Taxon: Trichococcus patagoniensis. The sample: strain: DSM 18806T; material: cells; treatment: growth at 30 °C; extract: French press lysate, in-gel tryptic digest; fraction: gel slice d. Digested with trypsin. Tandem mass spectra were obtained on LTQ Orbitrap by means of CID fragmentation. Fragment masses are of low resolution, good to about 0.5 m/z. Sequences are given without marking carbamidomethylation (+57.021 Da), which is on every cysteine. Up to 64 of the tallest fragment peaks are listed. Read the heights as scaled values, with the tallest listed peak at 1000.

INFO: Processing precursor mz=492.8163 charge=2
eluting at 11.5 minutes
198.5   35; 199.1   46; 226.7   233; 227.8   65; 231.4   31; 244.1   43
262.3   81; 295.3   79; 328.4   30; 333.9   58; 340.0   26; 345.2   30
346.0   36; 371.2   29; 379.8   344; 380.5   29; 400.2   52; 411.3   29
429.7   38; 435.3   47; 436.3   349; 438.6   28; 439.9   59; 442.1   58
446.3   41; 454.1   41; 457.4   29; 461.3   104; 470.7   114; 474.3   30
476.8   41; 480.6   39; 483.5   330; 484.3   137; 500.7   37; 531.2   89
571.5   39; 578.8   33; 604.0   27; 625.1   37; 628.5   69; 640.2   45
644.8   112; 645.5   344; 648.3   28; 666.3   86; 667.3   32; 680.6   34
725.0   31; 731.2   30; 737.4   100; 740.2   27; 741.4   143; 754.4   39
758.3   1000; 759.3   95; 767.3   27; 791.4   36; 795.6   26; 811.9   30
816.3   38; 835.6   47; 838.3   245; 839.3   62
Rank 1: ILINGKQAK
Certainty: 99%
Competing matches: none
Elemental formula: C44H81N13O12
Precursor mass error: +5.4 ppm
Species: Trichococcus patagoniensis
Neutral mass: 983.618 Da
Order taken from the database: G5-K6
Peak identities: 346.0 -> y3 | 531.2 -> y5 | 645.5 -> y6 | 758.3 -> y7 | 379.8 -> y7++ | 436.3 -> y8++ | 226.7 -> b2 | 340.0 -> b3 | 454.1 -> b4 | 767.3 -> b7 | 838.3 -> b8 | 741.4 -> y7-NH3 | 199.1 -> a2 | 483.5 -> precursor-H2O++ | 759.3 -> y7 iso1 | 839.3 -> b8 iso1